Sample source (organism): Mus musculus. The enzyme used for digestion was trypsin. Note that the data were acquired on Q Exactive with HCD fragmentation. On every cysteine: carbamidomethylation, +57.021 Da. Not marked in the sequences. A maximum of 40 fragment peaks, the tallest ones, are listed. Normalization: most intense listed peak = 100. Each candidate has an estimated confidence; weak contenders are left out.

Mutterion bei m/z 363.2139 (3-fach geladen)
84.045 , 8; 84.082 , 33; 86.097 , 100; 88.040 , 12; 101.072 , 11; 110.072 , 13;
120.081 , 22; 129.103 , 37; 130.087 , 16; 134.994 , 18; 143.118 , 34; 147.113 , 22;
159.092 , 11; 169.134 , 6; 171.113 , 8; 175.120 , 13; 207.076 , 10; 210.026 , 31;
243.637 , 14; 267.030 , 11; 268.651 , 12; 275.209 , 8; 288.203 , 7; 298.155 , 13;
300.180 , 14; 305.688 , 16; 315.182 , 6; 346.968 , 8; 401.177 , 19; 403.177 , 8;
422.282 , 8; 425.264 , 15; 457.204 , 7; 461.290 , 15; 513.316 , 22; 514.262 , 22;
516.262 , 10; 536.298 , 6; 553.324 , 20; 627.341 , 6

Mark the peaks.
m/z 86.097: imm L/I
m/z 129.103: y1-H2O
m/z 84.082: imm K-NH3
m/z 514.262: b4
m/z 147.113: y1
m/z 401.177: b3
m/z 130.087: y1-NH3
m/z 461.290: y3
m/z 88.040: a1
m/z 159.092: imm W
m/z 275.209: y2
m/z 422.282: y6 2+
m/z 84.045: imm E-H2O
m/z 627.341: b5

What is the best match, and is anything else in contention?
DERILWKK
Est. probability: 0.99

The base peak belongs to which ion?
m/z: 86.097 | Ion: imm L/I | Description: the immonium ion of leucine or isoleucine